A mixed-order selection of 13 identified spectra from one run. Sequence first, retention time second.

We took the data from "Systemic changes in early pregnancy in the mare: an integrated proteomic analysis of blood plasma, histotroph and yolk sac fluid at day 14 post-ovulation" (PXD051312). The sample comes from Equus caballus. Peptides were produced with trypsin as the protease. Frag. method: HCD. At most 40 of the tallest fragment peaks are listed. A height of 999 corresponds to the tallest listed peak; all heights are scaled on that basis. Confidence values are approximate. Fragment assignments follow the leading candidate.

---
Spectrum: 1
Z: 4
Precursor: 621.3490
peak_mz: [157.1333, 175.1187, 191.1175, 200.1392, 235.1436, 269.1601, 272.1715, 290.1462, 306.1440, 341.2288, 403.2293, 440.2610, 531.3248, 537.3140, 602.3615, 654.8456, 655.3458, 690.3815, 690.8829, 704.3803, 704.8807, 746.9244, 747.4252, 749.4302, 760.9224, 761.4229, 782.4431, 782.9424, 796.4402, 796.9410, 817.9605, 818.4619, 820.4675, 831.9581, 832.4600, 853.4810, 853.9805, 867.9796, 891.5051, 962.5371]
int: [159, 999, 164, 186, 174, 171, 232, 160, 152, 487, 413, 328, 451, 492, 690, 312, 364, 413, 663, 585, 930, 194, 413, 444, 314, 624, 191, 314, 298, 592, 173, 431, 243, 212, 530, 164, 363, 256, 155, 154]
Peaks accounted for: 157.1333 is a(2), 175.1187 is y(1), 200.1392 is AK internal, 290.1462 is y(2), 341.2288 is b(3), 403.2293 is y(3), 531.3248 is y(4), 602.3615 is y(5), 654.8456 is b(12) 2+, 655.3458 is b(12) 2+ 13C, 704.3803 is b(13) 2+, 704.8807 is b(13) 2+ 13C, 749.4302 is y(6), 760.9224 is b(14) 2+, 796.4402 is b(15) 2+, 820.4675 is y(7), 831.9581 is b(16) 2+, 891.5051 is y(8), 962.5371 is y(9)
Peptide call: ALRPPMSQAREAVIAAAFAKLDR (0.99)
RT (min): 88.8

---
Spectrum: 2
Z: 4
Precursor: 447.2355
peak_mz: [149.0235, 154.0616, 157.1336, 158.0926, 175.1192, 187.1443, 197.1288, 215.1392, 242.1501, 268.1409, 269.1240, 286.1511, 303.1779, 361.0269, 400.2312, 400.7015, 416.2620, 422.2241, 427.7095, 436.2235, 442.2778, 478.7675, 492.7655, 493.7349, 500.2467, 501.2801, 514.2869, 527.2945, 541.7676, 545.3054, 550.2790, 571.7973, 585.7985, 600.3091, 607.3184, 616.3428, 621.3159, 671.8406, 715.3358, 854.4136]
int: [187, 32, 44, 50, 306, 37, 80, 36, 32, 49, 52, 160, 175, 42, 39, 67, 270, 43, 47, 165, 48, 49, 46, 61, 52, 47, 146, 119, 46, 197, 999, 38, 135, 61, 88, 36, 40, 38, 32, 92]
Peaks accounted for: 158.0926 is y(1)-NH3, 175.1192 is y(1), 242.1501 is LQ internal, 286.1511 is y(2)-NH3, 303.1779 is y(2), 400.7015 is b(7) 2+, 416.2620 is y(3), 427.7095 is b(8)-NH3 2+, 436.2235 is b(8) 2+, 492.7655 is b(9) 2+, 500.2467 is b(4), 527.2945 is y(4)-H2O, 541.7676 is b(10)-NH3 2+, 545.3054 is y(4), 550.2790 is b(10) 2+, 585.7985 is b(11) 2+, 616.3428 is y(5), 621.3159 is b(12) 2+, 854.4136 is b(8)-NH3
Peptide call: LDRDGSRALDAAELQR (0.99)
RT (min): 48.1

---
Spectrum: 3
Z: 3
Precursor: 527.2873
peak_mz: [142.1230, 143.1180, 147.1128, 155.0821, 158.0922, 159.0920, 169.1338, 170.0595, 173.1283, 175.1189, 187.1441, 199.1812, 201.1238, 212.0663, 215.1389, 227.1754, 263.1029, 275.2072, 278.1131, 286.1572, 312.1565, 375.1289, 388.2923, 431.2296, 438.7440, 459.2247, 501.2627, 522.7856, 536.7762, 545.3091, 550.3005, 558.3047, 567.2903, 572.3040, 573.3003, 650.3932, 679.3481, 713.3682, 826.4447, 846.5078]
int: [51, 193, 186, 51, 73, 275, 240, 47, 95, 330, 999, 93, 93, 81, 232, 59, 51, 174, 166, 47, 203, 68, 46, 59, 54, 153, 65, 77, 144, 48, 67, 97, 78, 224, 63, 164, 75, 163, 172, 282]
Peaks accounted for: 147.1128 is y(1), 187.1441 is a(2), 215.1389 is b(2), 275.2072 is y(2), 312.1565 is PVD internal, 388.2923 is y(3), 459.2247 is PVDF internal, 572.3040 is PVDFL internal, 650.3932 is y(5), 846.5078 is y(7)
Peptide call: TLYNNQPVDFLKK (0.99)
RT (min): 66.9

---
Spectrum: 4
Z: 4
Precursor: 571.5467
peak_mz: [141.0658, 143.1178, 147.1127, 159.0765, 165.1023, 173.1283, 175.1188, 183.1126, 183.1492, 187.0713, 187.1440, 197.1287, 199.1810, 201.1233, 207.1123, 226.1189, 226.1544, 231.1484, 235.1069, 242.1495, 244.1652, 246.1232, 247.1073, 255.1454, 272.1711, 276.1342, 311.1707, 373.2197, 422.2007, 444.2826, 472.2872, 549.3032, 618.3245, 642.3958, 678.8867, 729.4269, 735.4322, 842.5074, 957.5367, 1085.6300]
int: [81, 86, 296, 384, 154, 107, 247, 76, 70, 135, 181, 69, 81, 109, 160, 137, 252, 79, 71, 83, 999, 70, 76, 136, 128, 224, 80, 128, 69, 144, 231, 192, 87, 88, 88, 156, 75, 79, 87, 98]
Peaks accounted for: 159.0765 is a(2), 175.1188 is y(1), 187.0713 is b(2), 255.1454 is y(2)-NH3, 272.1711 is y(2), 373.2197 is y(3), 472.2872 is y(4), 642.3958 is y(6), 729.4269 is y(7), 842.5074 is y(8), 957.5367 is y(9), 1085.6300 is y(10)
Peptide call: DAQYASGYDKVKDISAVVTPR (0.99)
RT (min): 75.0

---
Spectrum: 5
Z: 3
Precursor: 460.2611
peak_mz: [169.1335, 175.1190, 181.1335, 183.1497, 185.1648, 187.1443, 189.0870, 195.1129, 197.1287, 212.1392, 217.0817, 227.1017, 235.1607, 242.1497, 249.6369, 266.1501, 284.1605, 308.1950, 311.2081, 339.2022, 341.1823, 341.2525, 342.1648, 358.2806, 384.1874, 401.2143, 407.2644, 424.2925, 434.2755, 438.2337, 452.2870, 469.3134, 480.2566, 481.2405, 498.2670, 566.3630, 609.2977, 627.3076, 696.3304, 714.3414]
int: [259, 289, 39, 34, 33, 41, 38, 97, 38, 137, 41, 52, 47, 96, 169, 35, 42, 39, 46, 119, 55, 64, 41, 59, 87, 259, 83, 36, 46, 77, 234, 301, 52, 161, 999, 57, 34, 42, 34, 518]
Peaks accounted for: 169.1335 is PV-CO internal, 175.1190 is y(1), 189.0870 is SE-CO internal, 195.1129 is PP internal, 197.1287 is PV internal, 217.0817 is SE internal, 227.1017 is EP internal, 235.1607 is b(4) 2+, 242.1497 is LQ internal, 249.6369 is y(4) 2+, 266.1501 is PVS-H2O internal, 284.1605 is PVS internal, 339.2022 is LQP internal, 341.2525 is b(3), 384.1874 is y(3)-NH3, 401.2143 is y(3), 452.2870 is b(4)-NH3, 469.3134 is b(4), 480.2566 is y(4)-H2O, 481.2405 is y(4)-NH3, 498.2670 is y(4), 566.3630 is b(5), 609.2977 is y(5)-H2O, 627.3076 is y(5), 696.3304 is y(6)-H2O, 714.3414 is y(6)
Peptide call: KVLQPVSEPPER (0.99)
RT (min): 39.8

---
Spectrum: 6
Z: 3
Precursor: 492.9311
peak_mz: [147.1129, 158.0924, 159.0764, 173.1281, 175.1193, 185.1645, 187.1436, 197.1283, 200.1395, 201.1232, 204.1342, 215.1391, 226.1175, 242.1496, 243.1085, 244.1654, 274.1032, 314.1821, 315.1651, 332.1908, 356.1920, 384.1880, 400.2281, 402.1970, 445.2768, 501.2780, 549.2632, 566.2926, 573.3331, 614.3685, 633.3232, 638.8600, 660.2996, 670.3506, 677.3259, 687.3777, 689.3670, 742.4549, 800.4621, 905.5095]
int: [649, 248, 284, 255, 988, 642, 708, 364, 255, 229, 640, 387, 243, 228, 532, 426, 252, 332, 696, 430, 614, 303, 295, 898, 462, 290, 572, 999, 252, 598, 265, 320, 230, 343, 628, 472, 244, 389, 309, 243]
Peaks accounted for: 147.1129 is y(1), 159.0764 is AS internal, 200.1395 is b(2), 204.1342 is y(2), 242.1496 is QL internal, 243.1085 is NQ internal, 274.1032 is ASD internal, 314.1821 is y(3)-H2O, 315.1651 is y(3)-NH3, 332.1908 is y(3), 356.1920 is QLN internal, 384.1880 is b(4)-H2O, 402.1970 is b(4), 445.2768 is y(4), 549.2632 is b(5), 573.3331 is y(5), 660.2996 is b(6)-NH3, 670.3506 is y(6)-NH3, 677.3259 is b(6), 687.3777 is y(6), 800.4621 is y(7)
Peptide call: KASDFQLNQLQGK (0.99)
RT (min): 50.2

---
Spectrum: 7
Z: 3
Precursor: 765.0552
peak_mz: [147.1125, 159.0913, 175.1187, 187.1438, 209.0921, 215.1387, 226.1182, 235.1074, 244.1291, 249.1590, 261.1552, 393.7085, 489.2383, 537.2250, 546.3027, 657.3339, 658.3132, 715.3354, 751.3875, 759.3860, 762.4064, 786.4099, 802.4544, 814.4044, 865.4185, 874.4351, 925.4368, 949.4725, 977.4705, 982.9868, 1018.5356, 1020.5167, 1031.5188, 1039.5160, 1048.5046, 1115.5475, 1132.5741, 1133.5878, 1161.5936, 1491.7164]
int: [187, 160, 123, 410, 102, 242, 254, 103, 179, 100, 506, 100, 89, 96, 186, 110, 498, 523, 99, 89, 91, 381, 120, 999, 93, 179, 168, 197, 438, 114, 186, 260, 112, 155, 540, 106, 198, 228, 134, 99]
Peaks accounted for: 147.1125 is y(1), 159.0913 is imm(W), 235.1074 is YA internal, 244.1291 is y(2)-NH3, 261.1552 is y(2), 489.2383 is b(9) 2+, 546.3027 is y(4), 657.3339 is y(5)-NH3, 658.3132 is b(6), 715.3354 is b(7), 759.3860 is precursor-NH3 3+, 786.4099 is a(8), 802.4544 is y(6), 814.4044 is b(8), 865.4185 is b(16)-H2O 2+, 874.4351 is b(16) 2+, 949.4725 is a(9), 977.4705 is b(9), 1018.5356 is y(8), 1020.5167 is a(10), 1048.5046 is b(10), 1115.5475 is y(9)-NH3, 1132.5741 is y(9), 1133.5878 is a(11), 1161.5936 is b(11), 1491.7164 is b(14)
Peptide call: LRSEGDGVYALNSEKQWVNK (0.99)
RT (min): 60.1

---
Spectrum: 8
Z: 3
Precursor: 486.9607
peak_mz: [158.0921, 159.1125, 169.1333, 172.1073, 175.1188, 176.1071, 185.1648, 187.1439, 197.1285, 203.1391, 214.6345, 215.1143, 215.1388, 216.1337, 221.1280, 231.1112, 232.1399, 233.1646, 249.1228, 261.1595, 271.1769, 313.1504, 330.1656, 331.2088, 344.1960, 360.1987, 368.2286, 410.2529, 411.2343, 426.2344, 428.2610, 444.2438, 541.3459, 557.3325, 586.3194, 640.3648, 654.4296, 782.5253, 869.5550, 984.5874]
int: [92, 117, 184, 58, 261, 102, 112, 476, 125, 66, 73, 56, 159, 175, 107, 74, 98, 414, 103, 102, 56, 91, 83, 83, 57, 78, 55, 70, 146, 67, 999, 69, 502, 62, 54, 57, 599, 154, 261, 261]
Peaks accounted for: 158.0921 is y(1)-NH3, 169.1333 is PV-CO internal, 175.1188 is y(1), 187.1439 is TL-CO internal, 197.1285 is PV internal, 214.6345 is y(4) 2+, 215.1143 is y(2)-NH3, 215.1388 is TL internal, 216.1337 is SK internal, 221.1280 is FT-CO internal, 231.1112 is FT-H2O internal, 232.1399 is y(2), 233.1646 is a(2), 249.1228 is FT internal, 261.1595 is b(2), 271.1769 is y(5) 2+, 330.1656 is TLD internal, 331.2088 is y(3), 344.1960 is b(3)-H2O, 410.2529 is y(4)-H2O, 411.2343 is y(4)-NH3, 428.2610 is y(4), 444.2438 is LDSK internal, 541.3459 is y(5), 654.4296 is y(6), 782.5253 is y(7), 869.5550 is y(8), 984.5874 is y(9)
Peptide call: IFTLDSKLLPVGR (0.99)
RT (min): 87.5

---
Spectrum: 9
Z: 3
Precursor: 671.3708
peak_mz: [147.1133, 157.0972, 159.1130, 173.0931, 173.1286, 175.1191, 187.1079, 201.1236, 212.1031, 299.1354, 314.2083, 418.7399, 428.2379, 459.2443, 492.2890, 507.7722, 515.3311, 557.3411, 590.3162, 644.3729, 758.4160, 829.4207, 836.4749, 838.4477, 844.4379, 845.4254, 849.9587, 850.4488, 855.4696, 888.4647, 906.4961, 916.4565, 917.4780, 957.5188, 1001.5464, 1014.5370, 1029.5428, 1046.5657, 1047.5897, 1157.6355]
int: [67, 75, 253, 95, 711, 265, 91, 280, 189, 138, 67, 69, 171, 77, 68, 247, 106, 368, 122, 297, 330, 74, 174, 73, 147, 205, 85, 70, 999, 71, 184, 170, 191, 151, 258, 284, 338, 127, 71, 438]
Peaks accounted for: 173.0931 is TA internal, 173.1286 is a(2), 175.1191 is y(1), 201.1236 is b(2), 212.1031 is PN internal, 299.1354 is PNS internal, 314.2083 is b(3), 428.2379 is y(8) 2+, 492.2890 is y(9) 2+, 557.3411 is y(5), 644.3729 is y(6), 758.4160 is y(7), 838.4477 is y(8)-NH3, 845.4254 is b(7), 849.9587 is y(15) 2+, 855.4696 is y(8), 888.4647 is a(8), 906.4961 is y(16) 2+, 916.4565 is b(8), 1001.5464 is a(9), 1029.5428 is b(9), 1157.6355 is b(10)
Peptide call: SLLMERDALKPNSPLTAR (0.99)
RT (min): 68.6

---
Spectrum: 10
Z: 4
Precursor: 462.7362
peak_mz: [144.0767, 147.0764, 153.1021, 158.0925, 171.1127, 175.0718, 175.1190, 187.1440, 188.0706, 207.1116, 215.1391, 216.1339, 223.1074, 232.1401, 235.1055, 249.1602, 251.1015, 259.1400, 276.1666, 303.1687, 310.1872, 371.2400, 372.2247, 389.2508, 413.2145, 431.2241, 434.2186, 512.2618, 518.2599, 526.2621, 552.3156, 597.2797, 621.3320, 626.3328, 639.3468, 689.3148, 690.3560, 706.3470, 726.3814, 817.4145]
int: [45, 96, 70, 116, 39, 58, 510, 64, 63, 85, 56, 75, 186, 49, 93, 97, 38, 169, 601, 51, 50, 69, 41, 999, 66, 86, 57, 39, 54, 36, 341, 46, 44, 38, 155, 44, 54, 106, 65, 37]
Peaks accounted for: 147.0764 is a(2), 158.0925 is y(1)-NH3, 175.0718 is b(2), 175.1190 is y(1), 187.1440 is LT-CO internal, 207.1116 is b(4)-H2O 2+, 215.1391 is LT internal, 216.1339 is SK internal, 223.1074 is SY-CO internal, 235.1055 is YA internal, 251.1015 is SY internal, 259.1400 is y(2)-NH3, 276.1666 is y(2), 303.1687 is b(3), 371.2400 is y(3)-H2O, 372.2247 is y(3)-NH3, 389.2508 is y(3), 413.2145 is b(4)-H2O, 431.2241 is b(4), 518.2599 is b(5), 526.2621 is b(10) 2+, 552.3156 is y(4), 621.3320 is y(5)-H2O, 639.3468 is y(5), 689.3148 is b(7), 726.3814 is y(6), 817.4145 is b(8)
Peptide call: SSKQSNGKYAASSYLTR (0.99)
RT (min): 34.3

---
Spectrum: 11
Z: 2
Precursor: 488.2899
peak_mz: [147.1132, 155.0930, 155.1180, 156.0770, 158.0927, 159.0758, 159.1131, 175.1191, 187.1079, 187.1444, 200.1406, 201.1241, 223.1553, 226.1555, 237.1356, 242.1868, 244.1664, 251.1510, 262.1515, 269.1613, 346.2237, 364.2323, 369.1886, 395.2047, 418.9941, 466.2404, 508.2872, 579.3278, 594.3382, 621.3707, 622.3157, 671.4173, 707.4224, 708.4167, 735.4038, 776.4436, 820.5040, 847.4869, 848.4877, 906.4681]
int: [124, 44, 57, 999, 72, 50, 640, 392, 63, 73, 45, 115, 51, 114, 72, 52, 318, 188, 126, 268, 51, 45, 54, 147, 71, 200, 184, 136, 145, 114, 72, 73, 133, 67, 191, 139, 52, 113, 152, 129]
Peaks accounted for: 156.0770 is y(1), 200.1406 is b(2), 251.1510 is y(2)-H2O, 269.1613 is y(2), 364.2323 is y(3)-H2O, 395.2047 is SAVH internal, 594.3382 is b(6), 707.4224 is b(7), 776.4436 is y(7), 820.5040 is b(8), 847.4869 is y(8)
Peptide call: KASAVHLLH (0.99)
RT (min): 30.0

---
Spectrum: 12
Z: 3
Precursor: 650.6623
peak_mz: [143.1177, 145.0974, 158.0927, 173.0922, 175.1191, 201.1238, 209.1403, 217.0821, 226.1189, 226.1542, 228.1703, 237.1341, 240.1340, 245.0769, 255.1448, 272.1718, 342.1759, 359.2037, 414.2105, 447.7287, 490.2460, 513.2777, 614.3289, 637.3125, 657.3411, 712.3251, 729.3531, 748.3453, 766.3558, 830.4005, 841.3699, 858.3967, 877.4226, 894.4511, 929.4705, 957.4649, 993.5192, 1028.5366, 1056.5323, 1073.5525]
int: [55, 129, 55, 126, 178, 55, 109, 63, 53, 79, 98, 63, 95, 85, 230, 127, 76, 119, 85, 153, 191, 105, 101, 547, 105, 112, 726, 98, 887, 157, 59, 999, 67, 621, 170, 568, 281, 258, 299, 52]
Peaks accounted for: 158.0927 is y(1)-NH3, 175.1191 is y(1), 201.1238 is VT internal, 217.0821 is TD internal, 228.1703 is VK internal, 245.0769 is DE internal, 255.1448 is y(2)-NH3, 272.1718 is y(2), 342.1759 is y(3)-NH3, 359.2037 is y(3), 414.2105 is b(3), 447.7287 is y(7) 2+, 490.2460 is y(4), 513.2777 is b(4), 614.3289 is b(5), 637.3125 is y(5), 657.3411 is b(11) 2+, 712.3251 is b(6)-NH3, 729.3531 is b(6), 748.3453 is y(6)-H2O, 766.3558 is y(6), 830.4005 is a(7), 841.3699 is b(7)-NH3, 858.3967 is b(7), 877.4226 is y(7)-NH3, 894.4511 is y(7), 929.4705 is a(8), 957.4649 is b(8), 993.5192 is y(8), 1028.5366 is a(9), 1056.5323 is b(9)
Peptide call: RQEVTDEVVKEFMSPR (0.99)
RT (min): 76.4

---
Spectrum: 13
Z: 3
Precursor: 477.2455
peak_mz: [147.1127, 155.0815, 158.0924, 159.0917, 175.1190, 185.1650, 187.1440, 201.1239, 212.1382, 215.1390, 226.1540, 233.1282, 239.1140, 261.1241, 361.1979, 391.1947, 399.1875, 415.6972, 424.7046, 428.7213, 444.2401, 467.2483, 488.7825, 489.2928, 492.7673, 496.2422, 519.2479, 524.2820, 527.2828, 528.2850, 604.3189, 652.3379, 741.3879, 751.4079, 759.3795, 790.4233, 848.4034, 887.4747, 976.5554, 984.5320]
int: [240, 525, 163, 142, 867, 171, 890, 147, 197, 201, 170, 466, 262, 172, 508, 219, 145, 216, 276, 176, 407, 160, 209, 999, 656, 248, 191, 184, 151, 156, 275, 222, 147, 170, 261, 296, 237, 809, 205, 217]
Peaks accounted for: 147.1127 is y(1), 158.0924 is a(3), 159.0917 is imm(W), 399.1875 is PSVD internal, 444.2401 is y(7) 2+, 489.2928 is y(3), 492.7673 is y(8) 2+, 496.2422 is PPSVD internal, 604.3189 is y(4), 790.4233 is y(6), 887.4747 is y(7), 984.5320 is y(8)
Peptide call: GAGPYPPSVDWRK (0.99)
RT (min): 54.1